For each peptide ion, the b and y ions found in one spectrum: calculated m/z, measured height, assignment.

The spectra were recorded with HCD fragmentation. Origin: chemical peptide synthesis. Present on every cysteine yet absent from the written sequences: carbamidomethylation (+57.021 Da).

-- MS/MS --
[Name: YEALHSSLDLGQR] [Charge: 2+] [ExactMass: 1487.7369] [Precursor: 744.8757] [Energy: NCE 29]
# m/z | int | ion
175.1190 | 0.11 | y1
293.1132 | 0.51 | b2
303.1775 | 0.02 | y2
360.1990 | 0.12 | y3
364.1503 | 0.93 | b3
473.2831 | 0.70 | y4
477.2344 | 0.10 | b4
506.7621 | 1.00 | y9²⁺
563.3042 | 0.25 | y10²⁺
588.3100 | 0.14 | y5
598.8228 | 0.55 | y11²⁺
614.2933 | 0.32 | b5
663.3441 | 0.15 | y12²⁺
701.3253 | 0.11 | b6
788.4261 | 0.34 | y7
875.4581 | 0.98 | y8
901.4414 | 0.02 | b8
1012.5170 | 0.67 | y9
1016.4683 | 0.17 | b9
1125.6011 | 0.08 | y10
1129.5524 | 0.03 | b10
1186.5739 | 0.01 | b11
1196.6382 | 0.10 | y11
1314.6324 | 0.02 | b12

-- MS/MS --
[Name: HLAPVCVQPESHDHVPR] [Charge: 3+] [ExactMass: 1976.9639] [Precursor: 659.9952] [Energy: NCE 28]
# m/z | int | ion
175.1190 | 0.04 | y1
251.1503 | 0.79 | b2
272.1717 | 0.25 | y2
322.1874 | 0.29 | b3
339.6732 | 0.12 | b6²⁺
371.2401 | 0.04 | y3
389.2074 | 0.04 | b7²⁺
424.2121 | 0.04 | y7²⁺
508.2990 | 0.21 | y4
518.3085 | 0.12 | b5
537.2598 | 0.29 | y9²⁺
623.3260 | 0.08 | y5
650.8233 | 0.17 | y11²⁺
678.3392 | 0.17 | b6
730.8386 | 0.12 | y12²⁺
735.8433 | 0.08 | b13²⁺
760.3849 | 0.08 | y6
777.4076 | 0.17 | b7
828.8992 | 0.75 | y14²⁺
847.4169 | 0.12 | y7
853.9070 | 0.04 | b15²⁺
864.4177 | 1.00 | y15²⁺
905.4662 | 0.17 | b8
920.9598 | 0.17 | y16²⁺
1073.5123 | 0.67 | y9
1201.5708 | 0.12 | y10

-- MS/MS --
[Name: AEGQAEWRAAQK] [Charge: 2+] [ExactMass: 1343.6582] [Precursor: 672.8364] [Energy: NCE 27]
# m/z | int | ion
147.1128 | 0.17 | y1
201.0870 | 0.26 | b2
258.1085 | 0.05 | b3
275.1714 | 0.10 | y2
346.2085 | 0.05 | y3
386.1670 | 0.12 | b4
417.2456 | 0.07 | y4
457.2041 | 0.08 | b5
480.2565 | 0.04 | y8²⁺
500.2358 | 0.04 | b9²⁺
544.2858 | 0.11 | y9²⁺
572.7965 | 1.00 | y10²⁺
586.2467 | 0.06 | b6
599.7836 | 0.08 | b11²⁺
637.3178 | 0.18 | y11²⁺
759.4260 | 0.28 | y6
772.3260 | 0.03 | b7
888.4686 | 0.27 | y7
928.4272 | 0.07 | b8
959.5057 | 0.39 | y8
999.4643 | 0.08 | b9
1070.5013 | 0.25 | b10
1087.5643 | 0.03 | y9
1144.5858 | 0.17 | y10
1198.5599 | 0.20 | b11

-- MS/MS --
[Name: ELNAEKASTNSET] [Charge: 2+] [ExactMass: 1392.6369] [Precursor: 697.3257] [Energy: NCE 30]
# m/z | int | ion
120.0655 | 0.61 | y1
243.1339 | 1.00 | b2
249.1081 | 0.25 | y2
336.1401 | 0.21 | y3
357.1768 | 0.52 | b3
428.2140 | 0.33 | b4
529.7593 | 0.10 | b10²⁺
551.2308 | 0.07 | y5
557.2566 | 0.26 | b5
573.2753 | 0.23 | b11²⁺
637.7966 | 0.07 | b12²⁺
685.3515 | 0.08 | b6
709.2999 | 0.07 | y7
756.3887 | 0.38 | b7
837.3948 | 0.39 | y8
843.4207 | 0.31 | b8
944.4683 | 0.18 | b9
966.4374 | 0.44 | y9
1037.4746 | 0.41 | y10
1058.5112 | 0.44 | b10
1145.5433 | 0.28 | b11
1151.5175 | 0.71 | y11
1274.5859 | 0.08 | b12

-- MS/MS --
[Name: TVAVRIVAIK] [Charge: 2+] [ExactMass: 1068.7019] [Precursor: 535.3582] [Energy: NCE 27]
# m/z | int | ion
147.1128 | 0.94 | y1
201.1234 | 0.41 | b2
260.1969 | 0.33 | y2
272.1605 | 0.10 | b3
331.2340 | 0.26 | y3
370.2449 | 0.06 | b7²⁺
371.2289 | 0.02 | b4
399.7816 | 0.01 | y7²⁺
405.7634 | 0.22 | b8²⁺
430.3024 | 0.04 | y4
435.3002 | 0.26 | y8²⁺
462.3055 | 0.03 | b9²⁺
484.8344 | 0.10 | y9²⁺
527.3300 | 0.08 | b5
543.3865 | 0.04 | y5
640.4141 | 0.06 | b6
699.4875 | 0.07 | y6
739.4825 | 0.27 | b7
798.5560 | 0.07 | y7
810.5196 | 0.85 | b8
869.5931 | 0.57 | y8
923.6036 | 1.00 | b9

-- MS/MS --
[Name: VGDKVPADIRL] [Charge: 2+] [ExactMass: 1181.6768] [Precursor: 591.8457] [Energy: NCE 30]
# m/z | int | ion
132.1019 | 0.03 | y1
157.0972 | 0.03 | b2
272.1241 | 0.03 | b3
288.2030 | 0.05 | y2
342.7056 | 0.03 | y6²⁺
400.2191 | 0.32 | b4
401.2871 | 0.48 | y3
456.2873 | 0.02 | y8²⁺
499.2875 | 0.46 | b5
513.8007 | 0.02 | y9²⁺
516.3140 | 0.01 | y4
526.2984 | 0.02 | b10²⁺
542.3115 | 0.05 | y10²⁺
587.3511 | 0.01 | y5
667.3774 | 0.02 | b7
684.4039 | 1.00 | y6
782.4043 | 0.10 | b8
783.4723 | 0.17 | y7
911.5673 | 0.02 | y8

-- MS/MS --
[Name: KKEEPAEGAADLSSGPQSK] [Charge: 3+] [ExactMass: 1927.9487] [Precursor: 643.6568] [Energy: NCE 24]
# m/z | int | ion
129.1022 | 0.02 | b2²⁺
147.1128 | 0.03 | y1
234.1448 | 0.09 | y2
342.1898 | 0.02 | b6²⁺
345.6745 | 0.02 | y7²⁺
402.2165 | 0.06 | y8²⁺
406.7111 | 0.09 | b7²⁺
435.2218 | 0.07 | b8²⁺
459.2562 | 0.14 | y4
459.7300 | 0.02 | y9²⁺
470.7404 | 0.35 | b9²⁺
495.2485 | 0.06 | y10²⁺
506.2589 | 0.37 | b10²⁺
515.2824 | 0.06 | b4
516.2776 | 0.30 | y5
530.7671 | 0.02 | y11²⁺
559.2778 | 0.02 | y12²⁺
563.7724 | 0.69 | b11²⁺
603.3097 | 0.45 | y6
620.3144 | 0.74 | b12²⁺
623.7991 | 0.02 | y13²⁺
663.8304 | 0.35 | b13²⁺
683.3723 | 0.05 | b6
690.3417 | 1.00 | y7
707.3464 | 0.17 | b14²⁺
707.8441 | 0.19 | y15²⁺
735.8572 | 0.09 | b15²⁺
803.4258 | 0.26 | y8
812.4149 | 0.09 | b7
848.4128 | 0.09 | b17²⁺
869.4363 | 0.04 | b8
891.9288 | 0.04 | b18²⁺
900.9341 | 0.03 | y18²⁺
918.4527 | 0.36 | y9
940.4734 | 0.10 | b9
989.4898 | 0.19 | y10
1011.5106 | 0.06 | b10
1060.5270 | 0.02 | y11
1117.5483 | 0.06 | y12
1126.5375 | 0.09 | b11
1239.6216 | 0.02 | b12

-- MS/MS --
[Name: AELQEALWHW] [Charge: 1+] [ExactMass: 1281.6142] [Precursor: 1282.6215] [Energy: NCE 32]
# m/z | int | ion
314.1711 | 0.14 | b3
342.1561 | 1.00 | y2
442.2296 | 0.23 | b4
528.2354 | 0.43 | y3
571.2722 | 0.18 | b5
641.3195 | 0.12 | y4
642.3093 | 0.42 | b6
712.3566 | 0.15 | y5
755.3934 | 0.30 | b7
941.4727 | 0.25 | b8
1078.5316 | 0.29 | b9
1082.5417 | 0.08 | y8

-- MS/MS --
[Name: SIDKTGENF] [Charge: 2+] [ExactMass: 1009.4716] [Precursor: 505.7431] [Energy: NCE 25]
# m/z | int | ion
166.0863 | 0.22 | y1
201.1234 | 0.28 | b2
280.1292 | 0.05 | y2
316.1503 | 0.04 | b3
567.2409 | 0.03 | y5
695.3359 | 0.08 | y6
731.3570 | 0.09 | b7
810.3629 | 1.00 | y7
845.4000 | 0.14 | b8

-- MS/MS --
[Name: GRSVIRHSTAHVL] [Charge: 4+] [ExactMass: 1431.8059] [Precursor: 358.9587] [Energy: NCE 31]
# m/z | int | ion
132.1019 | 0.17 | y1
214.1299 | 0.06 | b2
231.1703 | 0.07 | y2
269.4963 | 0.07 | b7³⁺
298.5070 | 0.01 | b8³⁺
301.1619 | 0.06 | b3
332.1895 | 0.02 | b9³⁺
335.2114 | 0.25 | b6²⁺
368.2292 | 0.04 | y3
400.2303 | 0.08 | b4
401.5549 | 0.06 | b11³⁺
403.7408 | 0.12 | b7²⁺
439.2664 | 0.09 | y4
447.2568 | 0.04 | b8²⁺
460.7567 | 0.02 | y8²⁺
497.7807 | 0.25 | b9²⁺
513.3143 | 0.05 | b5
533.2993 | 1.00 | b10²⁺
540.3140 | 0.03 | y5
601.8287 | 0.24 | b11²⁺
669.4155 | 0.08 | b6
1065.5912 | 0.01 | b10

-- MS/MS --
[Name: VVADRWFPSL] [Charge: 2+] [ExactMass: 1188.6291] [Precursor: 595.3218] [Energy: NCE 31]
# m/z | int | ion
132.1019 | 0.06 | y1
199.1441 | 0.30 | b2
219.1339 | 0.08 | y2
270.1812 | 0.02 | b3
316.1867 | 0.68 | y3
437.7321 | 0.02 | b7²⁺
463.2551 | 0.05 | y4
486.2585 | 0.03 | b8²⁺
541.3093 | 0.07 | b5
727.3886 | 0.11 | b6
805.4355 | 0.03 | y6
874.4570 | 1.00 | b7
920.4625 | 0.09 | y7
991.4996 | 0.86 | y8
1058.5417 | 0.07 | b9
1090.5680 | 0.10 | y9